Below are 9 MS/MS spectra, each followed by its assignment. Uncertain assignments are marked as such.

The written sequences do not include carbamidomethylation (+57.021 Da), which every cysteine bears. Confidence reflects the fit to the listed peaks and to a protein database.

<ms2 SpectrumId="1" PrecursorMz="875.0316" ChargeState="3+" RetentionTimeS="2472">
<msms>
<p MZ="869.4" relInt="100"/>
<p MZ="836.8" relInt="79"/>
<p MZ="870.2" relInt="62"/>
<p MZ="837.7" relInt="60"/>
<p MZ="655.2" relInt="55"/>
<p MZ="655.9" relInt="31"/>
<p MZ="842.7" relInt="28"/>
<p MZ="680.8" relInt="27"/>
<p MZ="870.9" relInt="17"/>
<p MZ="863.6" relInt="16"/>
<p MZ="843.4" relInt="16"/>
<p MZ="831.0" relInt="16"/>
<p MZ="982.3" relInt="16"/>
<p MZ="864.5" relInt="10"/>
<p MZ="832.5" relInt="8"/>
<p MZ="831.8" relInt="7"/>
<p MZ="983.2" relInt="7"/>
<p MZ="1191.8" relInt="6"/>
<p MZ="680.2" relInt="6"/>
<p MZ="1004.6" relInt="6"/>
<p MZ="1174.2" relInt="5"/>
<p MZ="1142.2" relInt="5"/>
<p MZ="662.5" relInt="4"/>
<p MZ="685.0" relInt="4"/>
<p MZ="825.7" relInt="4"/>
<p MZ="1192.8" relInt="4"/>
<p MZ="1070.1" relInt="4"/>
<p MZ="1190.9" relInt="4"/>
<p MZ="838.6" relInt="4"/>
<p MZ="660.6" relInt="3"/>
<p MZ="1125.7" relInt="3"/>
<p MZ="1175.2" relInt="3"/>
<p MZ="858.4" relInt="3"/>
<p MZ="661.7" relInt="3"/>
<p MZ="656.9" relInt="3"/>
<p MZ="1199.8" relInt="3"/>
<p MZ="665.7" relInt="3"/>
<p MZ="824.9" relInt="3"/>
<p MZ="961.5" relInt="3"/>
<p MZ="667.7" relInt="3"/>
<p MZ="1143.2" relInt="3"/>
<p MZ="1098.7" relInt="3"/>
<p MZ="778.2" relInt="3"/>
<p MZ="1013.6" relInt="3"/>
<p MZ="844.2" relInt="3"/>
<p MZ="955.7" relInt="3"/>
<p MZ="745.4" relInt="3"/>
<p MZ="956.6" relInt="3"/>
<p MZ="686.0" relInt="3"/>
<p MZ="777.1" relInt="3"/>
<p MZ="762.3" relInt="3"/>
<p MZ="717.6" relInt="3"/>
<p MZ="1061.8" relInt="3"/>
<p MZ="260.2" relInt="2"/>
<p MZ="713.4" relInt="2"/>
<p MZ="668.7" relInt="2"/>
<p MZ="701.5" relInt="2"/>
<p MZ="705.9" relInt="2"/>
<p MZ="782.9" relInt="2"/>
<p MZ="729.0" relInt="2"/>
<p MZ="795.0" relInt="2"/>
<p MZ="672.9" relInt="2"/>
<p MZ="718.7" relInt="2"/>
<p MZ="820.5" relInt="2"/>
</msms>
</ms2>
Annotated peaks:
  260.2 y2 +LK
  717.6 y6
  961.5 y8 +ED
  660.6 y11 2+ +DNE
  1004.6 y16 2+
  831.8 b14 2+
  955.7 y16-H3PO4 2+
  1070.1 y18-H3PO4 2+
  1142.2 y20-H3PO4 2+
  782.9 b14-H3PO4 2+
  842.7 p-H3PO4 3+
  869.4 p-H2O 3+
Proposed sequence: QNGSNDSDRYS[Phospho]DNEEDSKIELK [0.65] / QNGSNDS[Phospho]DRYSDNEEDSKIELK [0.30]
The site of the modification is ambiguous.

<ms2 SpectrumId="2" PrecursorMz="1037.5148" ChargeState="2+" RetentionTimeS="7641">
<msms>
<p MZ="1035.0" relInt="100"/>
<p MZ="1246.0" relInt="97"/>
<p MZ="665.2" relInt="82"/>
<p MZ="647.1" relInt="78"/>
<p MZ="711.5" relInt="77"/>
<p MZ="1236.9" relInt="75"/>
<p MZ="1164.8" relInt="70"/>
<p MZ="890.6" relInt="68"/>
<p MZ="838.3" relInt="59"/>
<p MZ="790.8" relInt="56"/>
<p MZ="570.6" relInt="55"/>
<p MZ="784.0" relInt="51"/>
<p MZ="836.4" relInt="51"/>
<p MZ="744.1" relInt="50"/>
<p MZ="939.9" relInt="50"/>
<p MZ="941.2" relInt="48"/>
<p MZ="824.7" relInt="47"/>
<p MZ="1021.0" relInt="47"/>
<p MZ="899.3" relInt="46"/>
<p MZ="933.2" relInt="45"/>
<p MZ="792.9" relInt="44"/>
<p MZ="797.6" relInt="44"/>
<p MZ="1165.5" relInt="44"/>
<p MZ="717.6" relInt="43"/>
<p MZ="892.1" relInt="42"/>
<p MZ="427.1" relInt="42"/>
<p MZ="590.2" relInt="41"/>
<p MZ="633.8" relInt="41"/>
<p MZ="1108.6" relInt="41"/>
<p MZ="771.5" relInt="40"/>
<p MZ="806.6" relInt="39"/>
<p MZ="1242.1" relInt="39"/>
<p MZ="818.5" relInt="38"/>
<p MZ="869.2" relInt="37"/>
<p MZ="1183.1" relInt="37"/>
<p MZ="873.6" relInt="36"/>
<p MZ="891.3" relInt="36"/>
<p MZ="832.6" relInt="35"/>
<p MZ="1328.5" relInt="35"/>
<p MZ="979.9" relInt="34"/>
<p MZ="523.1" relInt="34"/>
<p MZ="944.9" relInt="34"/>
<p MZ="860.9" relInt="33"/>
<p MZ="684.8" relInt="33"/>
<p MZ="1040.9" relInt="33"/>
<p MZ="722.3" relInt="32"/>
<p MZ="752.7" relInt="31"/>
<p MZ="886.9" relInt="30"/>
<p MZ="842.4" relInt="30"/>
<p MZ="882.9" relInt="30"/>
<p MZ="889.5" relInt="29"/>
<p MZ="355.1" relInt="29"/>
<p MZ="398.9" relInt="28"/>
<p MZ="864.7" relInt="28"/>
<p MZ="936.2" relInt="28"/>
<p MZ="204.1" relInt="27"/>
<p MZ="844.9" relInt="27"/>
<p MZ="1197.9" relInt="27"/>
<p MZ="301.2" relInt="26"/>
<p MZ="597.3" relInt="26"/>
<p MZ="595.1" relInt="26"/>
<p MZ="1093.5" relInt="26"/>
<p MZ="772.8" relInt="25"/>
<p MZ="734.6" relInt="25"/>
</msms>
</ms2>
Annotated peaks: none
Proposed sequence: none found

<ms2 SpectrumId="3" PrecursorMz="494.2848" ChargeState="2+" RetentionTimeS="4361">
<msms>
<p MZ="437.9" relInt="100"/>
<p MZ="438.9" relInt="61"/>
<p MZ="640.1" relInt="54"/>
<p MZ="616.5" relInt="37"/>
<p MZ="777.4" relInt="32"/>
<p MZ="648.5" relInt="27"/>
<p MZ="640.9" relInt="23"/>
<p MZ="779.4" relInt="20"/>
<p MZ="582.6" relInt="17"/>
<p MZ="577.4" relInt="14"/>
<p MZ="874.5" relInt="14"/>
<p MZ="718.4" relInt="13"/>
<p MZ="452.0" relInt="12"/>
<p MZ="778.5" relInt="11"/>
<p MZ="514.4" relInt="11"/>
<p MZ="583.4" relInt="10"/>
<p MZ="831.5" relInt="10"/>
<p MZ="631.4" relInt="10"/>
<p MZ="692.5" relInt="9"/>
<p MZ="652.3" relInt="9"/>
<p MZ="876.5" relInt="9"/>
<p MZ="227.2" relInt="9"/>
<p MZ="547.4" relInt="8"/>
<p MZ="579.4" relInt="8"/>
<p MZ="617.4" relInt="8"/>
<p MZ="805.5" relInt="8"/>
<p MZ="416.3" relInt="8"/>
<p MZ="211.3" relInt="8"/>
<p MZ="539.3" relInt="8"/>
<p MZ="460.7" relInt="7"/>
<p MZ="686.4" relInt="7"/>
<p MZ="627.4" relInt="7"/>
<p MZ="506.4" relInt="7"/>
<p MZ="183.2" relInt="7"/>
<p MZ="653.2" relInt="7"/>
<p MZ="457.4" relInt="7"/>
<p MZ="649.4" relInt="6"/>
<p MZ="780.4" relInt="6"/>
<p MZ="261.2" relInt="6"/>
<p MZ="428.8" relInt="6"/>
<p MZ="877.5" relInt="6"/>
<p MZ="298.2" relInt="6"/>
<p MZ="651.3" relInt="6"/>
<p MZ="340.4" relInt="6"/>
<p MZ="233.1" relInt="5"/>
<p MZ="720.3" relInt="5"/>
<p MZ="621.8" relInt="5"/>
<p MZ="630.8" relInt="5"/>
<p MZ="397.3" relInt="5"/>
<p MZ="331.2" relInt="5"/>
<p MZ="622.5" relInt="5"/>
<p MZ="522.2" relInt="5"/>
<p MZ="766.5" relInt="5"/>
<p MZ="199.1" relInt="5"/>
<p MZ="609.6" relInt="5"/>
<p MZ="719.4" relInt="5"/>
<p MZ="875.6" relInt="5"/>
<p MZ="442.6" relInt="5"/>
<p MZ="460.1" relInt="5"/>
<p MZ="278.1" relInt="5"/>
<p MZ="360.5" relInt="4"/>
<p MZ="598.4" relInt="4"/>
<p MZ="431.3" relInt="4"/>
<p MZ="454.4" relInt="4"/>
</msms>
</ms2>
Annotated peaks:
  506.4 y4
  577.4 y5 +A
  648.5 y6 +A
  777.4 y7 +E
  874.5 y8 +P
  437.9 y8 2+
  211.3 b2 +LP
  340.4 b3 +E
  631.4 y6-NH3
  183.2 a2
  649.4 y6 M+1
  778.5 y7 M+1
  875.6 y8 M+1
Proposed sequence: LPEAAFLAR [0.80]

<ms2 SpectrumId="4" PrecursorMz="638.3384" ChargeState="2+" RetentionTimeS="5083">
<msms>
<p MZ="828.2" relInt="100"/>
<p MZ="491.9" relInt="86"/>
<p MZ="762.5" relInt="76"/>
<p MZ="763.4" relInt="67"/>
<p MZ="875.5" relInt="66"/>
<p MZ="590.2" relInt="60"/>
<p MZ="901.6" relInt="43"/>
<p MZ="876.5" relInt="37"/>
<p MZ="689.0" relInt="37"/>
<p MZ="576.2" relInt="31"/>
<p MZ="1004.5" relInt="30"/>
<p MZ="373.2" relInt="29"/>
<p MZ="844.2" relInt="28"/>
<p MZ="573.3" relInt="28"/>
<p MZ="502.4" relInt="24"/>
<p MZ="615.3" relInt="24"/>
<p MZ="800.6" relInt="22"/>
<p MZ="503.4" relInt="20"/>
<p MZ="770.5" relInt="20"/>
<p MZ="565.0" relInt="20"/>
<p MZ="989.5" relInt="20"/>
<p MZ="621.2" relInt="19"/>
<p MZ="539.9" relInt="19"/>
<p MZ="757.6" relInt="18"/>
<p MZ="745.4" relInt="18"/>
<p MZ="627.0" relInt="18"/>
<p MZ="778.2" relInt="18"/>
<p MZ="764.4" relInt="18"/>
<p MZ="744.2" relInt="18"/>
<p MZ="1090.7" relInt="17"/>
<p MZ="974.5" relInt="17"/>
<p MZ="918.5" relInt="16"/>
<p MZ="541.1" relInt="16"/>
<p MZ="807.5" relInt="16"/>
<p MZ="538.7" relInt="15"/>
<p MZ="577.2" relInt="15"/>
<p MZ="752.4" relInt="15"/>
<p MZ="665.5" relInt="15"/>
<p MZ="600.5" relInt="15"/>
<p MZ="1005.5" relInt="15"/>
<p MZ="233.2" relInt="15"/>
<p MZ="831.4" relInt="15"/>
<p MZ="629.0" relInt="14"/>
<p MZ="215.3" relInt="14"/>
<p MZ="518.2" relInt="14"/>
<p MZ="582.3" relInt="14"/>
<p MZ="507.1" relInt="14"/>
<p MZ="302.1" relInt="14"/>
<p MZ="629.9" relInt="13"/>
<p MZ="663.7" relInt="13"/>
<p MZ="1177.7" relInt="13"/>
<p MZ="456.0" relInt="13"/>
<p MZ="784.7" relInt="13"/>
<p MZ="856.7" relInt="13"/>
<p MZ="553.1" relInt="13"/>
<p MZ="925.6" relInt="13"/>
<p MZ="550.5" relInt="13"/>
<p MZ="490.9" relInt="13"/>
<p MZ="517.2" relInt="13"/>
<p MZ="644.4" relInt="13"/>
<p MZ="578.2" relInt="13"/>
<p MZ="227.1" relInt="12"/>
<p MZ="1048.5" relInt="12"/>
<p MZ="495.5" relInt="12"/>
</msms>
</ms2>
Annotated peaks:
  576.2 y5
  762.5 y6 +W
  875.5 y7 +I
  974.5 y8 +V
  302.1 b3 +VSD
  901.6 b8
  577.2 y5 M+1
  876.5 y7 M+1
Proposed sequence: VSDVIWNSLSR [0.60]

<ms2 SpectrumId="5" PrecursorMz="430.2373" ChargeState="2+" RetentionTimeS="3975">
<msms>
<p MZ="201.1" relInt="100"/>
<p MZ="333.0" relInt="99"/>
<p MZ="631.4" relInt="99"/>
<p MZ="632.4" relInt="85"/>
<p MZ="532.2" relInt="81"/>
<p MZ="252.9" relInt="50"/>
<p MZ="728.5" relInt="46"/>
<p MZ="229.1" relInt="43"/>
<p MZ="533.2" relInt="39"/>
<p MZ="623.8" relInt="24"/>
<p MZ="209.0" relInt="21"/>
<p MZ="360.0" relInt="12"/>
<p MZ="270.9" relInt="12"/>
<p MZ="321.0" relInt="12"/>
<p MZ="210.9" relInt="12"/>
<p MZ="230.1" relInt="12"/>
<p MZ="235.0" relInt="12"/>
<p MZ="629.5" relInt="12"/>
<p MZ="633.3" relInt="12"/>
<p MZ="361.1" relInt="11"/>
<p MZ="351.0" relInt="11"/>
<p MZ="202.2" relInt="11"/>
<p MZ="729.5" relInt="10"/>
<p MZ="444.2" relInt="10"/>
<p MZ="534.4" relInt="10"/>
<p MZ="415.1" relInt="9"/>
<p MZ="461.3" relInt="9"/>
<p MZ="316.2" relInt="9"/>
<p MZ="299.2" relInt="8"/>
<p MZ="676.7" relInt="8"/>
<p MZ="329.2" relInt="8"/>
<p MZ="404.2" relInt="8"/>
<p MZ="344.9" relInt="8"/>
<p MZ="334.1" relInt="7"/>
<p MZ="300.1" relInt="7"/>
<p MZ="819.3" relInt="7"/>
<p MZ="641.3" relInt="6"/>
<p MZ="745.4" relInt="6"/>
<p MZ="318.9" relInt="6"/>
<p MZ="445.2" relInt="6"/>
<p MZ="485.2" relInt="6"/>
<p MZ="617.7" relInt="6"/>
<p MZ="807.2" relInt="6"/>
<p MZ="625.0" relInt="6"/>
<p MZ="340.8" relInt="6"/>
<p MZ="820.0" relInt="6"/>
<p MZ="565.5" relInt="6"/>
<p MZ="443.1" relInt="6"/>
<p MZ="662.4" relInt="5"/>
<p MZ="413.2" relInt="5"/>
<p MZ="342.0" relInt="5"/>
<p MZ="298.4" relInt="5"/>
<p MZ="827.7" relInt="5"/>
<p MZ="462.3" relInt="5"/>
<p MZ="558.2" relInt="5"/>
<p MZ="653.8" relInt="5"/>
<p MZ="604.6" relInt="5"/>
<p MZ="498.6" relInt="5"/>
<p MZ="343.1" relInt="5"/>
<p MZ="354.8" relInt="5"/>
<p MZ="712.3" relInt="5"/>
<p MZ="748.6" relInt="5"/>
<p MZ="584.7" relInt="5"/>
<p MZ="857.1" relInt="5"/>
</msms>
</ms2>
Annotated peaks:
  333.0 y2 +WK
  461.3 y3 +Q
  532.2 y4 +A
  631.4 y5 +V
  229.1 b2 +DL
  443.1 y3-H2O
  444.2 y3-NH3
  210.9 b2-H2O
  201.1 a2
  316.2 y2-NH3 or y5 2+
  533.2 y4 M+1
Proposed sequence: DLVAQWK [0.40]

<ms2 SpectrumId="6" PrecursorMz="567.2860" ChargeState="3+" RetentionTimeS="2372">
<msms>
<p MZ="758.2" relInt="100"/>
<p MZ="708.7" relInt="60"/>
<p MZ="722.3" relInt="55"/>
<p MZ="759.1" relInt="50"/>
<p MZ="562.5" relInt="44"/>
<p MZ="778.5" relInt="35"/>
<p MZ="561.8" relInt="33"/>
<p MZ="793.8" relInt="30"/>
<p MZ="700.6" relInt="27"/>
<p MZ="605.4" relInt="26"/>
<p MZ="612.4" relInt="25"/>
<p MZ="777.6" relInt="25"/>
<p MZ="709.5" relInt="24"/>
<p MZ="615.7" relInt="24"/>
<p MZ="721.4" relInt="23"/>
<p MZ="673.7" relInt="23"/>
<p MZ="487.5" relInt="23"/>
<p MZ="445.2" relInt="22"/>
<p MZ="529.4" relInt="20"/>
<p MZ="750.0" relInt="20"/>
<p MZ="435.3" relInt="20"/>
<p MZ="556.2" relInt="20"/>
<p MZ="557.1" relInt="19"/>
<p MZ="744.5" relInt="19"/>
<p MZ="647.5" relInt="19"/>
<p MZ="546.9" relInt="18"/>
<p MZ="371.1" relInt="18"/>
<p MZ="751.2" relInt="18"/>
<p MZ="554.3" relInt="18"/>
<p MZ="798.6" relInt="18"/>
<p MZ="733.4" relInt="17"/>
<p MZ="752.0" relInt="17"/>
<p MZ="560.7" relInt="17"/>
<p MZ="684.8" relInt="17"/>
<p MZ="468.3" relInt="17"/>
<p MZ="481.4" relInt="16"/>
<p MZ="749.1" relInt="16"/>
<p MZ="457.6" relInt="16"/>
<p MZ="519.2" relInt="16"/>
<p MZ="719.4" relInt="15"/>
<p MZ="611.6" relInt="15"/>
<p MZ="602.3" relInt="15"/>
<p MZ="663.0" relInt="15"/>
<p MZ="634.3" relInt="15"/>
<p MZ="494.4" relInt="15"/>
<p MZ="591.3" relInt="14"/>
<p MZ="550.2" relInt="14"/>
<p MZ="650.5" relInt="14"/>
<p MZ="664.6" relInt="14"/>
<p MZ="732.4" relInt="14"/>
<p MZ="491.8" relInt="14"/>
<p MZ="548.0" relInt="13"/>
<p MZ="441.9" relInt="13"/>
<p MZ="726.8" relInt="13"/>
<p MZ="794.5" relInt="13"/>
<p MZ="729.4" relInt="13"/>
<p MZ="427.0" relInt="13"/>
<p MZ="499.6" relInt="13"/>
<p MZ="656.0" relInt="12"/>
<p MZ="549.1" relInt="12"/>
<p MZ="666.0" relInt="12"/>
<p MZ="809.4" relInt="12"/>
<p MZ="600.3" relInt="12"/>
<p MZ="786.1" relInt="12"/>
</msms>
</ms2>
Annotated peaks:
  778.5 y7
  546.9 y10 2+ +SNL
  708.7 y13 2+ +SVH
  758.2 y14 2+ +V
  809.4 b8
  562.5 b11 2+ +LNS
  777.6 b15 2+
Proposed sequence: NAVSVHSNLNSEAVMK [0.50]

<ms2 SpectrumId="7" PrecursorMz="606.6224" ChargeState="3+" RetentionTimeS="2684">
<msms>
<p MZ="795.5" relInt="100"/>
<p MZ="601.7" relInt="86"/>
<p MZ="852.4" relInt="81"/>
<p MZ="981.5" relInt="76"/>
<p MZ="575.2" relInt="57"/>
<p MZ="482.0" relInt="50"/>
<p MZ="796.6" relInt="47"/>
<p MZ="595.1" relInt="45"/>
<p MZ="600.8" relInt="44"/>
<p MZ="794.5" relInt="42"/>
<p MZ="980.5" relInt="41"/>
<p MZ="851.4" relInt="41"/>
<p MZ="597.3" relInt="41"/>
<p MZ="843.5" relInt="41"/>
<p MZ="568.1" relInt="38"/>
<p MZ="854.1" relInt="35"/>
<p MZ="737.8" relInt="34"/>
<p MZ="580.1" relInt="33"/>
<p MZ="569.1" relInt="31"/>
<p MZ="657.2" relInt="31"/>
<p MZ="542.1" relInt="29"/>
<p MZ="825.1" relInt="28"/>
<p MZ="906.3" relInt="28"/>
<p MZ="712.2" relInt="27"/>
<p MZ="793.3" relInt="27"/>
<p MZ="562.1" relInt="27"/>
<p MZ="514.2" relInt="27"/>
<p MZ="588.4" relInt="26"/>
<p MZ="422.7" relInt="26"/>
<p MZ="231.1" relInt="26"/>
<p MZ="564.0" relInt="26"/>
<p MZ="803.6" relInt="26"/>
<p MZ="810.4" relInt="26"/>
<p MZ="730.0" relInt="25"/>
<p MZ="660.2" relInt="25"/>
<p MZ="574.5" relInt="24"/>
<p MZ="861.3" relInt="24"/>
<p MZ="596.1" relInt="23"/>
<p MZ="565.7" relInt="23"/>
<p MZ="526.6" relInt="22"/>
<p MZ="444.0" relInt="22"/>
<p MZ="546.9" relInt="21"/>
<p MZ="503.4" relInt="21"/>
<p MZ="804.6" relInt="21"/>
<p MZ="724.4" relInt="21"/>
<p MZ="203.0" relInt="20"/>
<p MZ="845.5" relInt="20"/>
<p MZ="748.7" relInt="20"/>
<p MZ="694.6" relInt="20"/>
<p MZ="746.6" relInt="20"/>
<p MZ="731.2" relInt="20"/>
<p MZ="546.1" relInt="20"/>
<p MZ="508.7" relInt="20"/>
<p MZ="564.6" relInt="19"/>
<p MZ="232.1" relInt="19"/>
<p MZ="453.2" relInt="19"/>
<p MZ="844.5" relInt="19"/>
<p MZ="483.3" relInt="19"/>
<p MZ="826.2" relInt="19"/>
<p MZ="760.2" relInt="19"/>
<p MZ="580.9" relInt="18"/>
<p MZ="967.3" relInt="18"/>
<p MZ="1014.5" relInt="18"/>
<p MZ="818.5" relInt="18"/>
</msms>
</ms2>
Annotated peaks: none
Proposed sequence: none found

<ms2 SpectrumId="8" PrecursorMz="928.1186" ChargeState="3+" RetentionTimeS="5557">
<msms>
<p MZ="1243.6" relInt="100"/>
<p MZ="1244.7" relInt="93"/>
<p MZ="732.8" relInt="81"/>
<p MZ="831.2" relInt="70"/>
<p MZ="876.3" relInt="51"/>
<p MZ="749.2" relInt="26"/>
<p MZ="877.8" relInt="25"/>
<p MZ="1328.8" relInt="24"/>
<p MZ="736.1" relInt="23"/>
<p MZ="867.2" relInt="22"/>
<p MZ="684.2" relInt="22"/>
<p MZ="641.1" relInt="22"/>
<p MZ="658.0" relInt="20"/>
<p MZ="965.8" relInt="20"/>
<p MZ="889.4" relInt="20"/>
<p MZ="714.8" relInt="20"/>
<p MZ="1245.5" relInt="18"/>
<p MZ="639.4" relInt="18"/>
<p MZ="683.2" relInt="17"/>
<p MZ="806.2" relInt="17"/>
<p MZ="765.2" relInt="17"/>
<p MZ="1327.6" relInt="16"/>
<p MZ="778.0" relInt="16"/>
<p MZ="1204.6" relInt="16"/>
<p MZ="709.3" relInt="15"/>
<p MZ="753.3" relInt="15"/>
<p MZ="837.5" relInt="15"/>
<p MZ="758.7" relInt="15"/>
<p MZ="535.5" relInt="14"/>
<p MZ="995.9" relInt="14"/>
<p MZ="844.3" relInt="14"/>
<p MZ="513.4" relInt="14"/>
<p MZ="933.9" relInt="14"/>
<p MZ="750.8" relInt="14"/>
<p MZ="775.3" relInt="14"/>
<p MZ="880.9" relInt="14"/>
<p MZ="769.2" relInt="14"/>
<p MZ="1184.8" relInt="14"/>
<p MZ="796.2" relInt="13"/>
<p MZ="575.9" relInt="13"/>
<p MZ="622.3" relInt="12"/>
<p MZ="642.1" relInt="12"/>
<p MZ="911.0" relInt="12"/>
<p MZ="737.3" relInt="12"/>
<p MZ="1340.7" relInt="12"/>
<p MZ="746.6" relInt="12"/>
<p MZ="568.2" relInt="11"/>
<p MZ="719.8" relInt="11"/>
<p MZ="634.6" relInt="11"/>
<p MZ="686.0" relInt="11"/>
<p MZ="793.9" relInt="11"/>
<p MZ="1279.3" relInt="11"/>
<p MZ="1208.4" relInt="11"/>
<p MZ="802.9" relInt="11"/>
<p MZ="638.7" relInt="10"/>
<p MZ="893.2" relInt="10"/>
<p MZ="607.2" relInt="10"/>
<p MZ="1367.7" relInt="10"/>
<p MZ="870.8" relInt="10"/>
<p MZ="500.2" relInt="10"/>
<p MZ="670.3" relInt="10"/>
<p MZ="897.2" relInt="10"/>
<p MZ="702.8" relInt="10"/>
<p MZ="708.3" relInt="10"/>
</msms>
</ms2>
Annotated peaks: none
Proposed sequence: unknown

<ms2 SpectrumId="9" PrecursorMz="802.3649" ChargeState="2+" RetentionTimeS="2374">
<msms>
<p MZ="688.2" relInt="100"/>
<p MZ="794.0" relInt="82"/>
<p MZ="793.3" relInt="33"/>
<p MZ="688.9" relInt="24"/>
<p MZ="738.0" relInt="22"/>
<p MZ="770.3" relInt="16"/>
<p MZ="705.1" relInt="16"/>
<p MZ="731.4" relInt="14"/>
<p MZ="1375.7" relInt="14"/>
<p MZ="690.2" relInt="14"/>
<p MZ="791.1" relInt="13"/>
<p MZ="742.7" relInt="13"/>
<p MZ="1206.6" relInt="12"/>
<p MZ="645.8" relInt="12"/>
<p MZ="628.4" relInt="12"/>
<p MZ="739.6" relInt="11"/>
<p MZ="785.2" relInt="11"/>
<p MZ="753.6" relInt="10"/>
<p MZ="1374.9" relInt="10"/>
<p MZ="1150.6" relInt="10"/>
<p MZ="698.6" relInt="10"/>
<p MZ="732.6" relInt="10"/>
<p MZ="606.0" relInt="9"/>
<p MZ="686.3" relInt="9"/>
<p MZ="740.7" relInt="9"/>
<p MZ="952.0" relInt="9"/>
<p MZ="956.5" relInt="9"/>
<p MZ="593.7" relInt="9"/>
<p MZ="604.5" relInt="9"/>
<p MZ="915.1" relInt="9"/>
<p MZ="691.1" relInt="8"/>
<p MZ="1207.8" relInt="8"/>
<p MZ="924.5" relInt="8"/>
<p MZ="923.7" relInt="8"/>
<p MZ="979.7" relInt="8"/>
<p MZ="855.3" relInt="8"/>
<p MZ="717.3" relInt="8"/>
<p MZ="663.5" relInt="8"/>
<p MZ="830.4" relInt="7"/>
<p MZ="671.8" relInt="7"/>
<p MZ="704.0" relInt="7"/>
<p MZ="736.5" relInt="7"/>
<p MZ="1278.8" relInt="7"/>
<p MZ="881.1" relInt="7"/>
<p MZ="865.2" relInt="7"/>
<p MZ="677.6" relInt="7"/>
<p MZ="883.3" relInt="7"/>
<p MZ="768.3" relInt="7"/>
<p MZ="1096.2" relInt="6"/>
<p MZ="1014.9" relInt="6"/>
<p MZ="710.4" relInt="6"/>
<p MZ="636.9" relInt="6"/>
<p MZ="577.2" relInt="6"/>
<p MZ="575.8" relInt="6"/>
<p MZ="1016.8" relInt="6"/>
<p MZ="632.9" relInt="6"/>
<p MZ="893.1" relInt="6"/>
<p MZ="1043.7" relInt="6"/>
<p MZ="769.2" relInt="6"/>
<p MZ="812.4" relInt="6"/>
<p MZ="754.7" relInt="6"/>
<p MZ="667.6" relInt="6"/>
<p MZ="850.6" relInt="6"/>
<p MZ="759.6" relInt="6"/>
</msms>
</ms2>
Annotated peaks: none
Proposed sequence: no confident match

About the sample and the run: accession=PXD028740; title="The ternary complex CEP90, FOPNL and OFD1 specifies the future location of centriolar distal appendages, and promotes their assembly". Species of origin: Homo sapiens. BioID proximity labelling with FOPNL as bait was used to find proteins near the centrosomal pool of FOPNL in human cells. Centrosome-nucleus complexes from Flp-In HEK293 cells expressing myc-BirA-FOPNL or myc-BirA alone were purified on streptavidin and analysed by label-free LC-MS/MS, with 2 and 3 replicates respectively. enzyme=trypsin. MS/MS on Orbitrap Fusion, fragmentation by CID. Fragment m/z values are accurate only to about 0.5.